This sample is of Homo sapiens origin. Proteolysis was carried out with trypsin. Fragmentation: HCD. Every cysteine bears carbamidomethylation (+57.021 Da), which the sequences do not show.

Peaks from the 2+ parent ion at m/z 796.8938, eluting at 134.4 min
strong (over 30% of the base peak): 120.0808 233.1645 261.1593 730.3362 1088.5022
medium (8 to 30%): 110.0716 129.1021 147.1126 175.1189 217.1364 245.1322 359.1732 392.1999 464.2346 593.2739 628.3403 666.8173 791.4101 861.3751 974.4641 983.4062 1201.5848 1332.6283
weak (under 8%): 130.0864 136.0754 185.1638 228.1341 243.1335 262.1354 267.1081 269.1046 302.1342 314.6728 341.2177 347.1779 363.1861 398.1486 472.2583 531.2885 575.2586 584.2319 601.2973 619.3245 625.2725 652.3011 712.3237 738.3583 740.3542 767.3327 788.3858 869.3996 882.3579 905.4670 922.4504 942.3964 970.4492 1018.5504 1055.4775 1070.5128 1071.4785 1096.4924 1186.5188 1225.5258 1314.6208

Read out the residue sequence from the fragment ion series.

The precursor is at m/z 796.8938, its charge is 2+, and its neutral mass is 1591.773 Da.

y series (read from the C-terminus; start 19.018, water plus a proton):
y1 147.1126: +128.0948 = K
y3 363.1861: +216.0735 = a gap (could be D + T, or E + S, in either order)
y4 464.2346: +101.0485 = T
y5 593.2739: +129.0393 = E
y6 730.3362: +137.0623 = H
y7 861.3751: +131.0389 = M
y8 974.4641: +113.0890 = L/I
y9 1088.5022: +114.0381 = N
y10 1201.5848: +113.0826 = L/I
y11 1332.6283: +131.0435 = M
Taking the last y ion from MH+ leaves 260.15 = a gap (could be F + L/I, in either order)

From a start of one proton (1.007), the b ions read from the N-terminal end:
b2 261.1593: +260.1520 = a gap (could be F + L/I, in either order)
b3 392.1999: +131.0406 = M
b5 619.3245: +227.1246 = a gap (could be A + R, or L/I + N, or Q + V, in either order)

Putting the steps together: [260.1520 Da]MLNLMHET[216.0735 Da]K. This is not a full sequence. Each L may be isoleucine.

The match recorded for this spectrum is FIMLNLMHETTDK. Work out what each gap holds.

- FI: calculated 260.152, observed 260.1520
- TD: calculated 216.075, observed 216.0735
Its calculated mass is 1591.774 Da, and the precursor gives 1591.773.

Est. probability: 0.99
Marked peaks: [(233.1645, "a2"), (261.1593, "b2"), (120.0808, "immonium F"), (1088.5022, "y9"), (730.3362, "y6"), (861.3751, "y7"), (1332.6283, "y11"), (1201.5848, "y10"), (217.1364, "int IM-CO"), (392.1999, "b3"), (974.4641, "y8"), (464.2346, "y4"), (129.1021, "y1-H2O"), (110.0716, "immonium H"), (593.2739, "y5"), (359.1732, "int MLN"), (147.1126, "y1"), (245.1322, "int IM"), (666.8173, "y11²⁺"), (228.1341, "int LN"), (472.2583, "int IMLN"), (1071.4785, "y9-NH3"), (130.0864, "y1-NH3"), (267.1081, "int HE"), (712.3237, "y6-H2O"), (363.1861, "y3"), (269.1046, "int MH"), (398.1486, "int MHE"), (601.2973, "y10²⁺"), (619.3245, "b5"), (788.3858, "prec-NH3²⁺"), (341.2177, "int LNL"), (1314.6208, "b11-NH3")]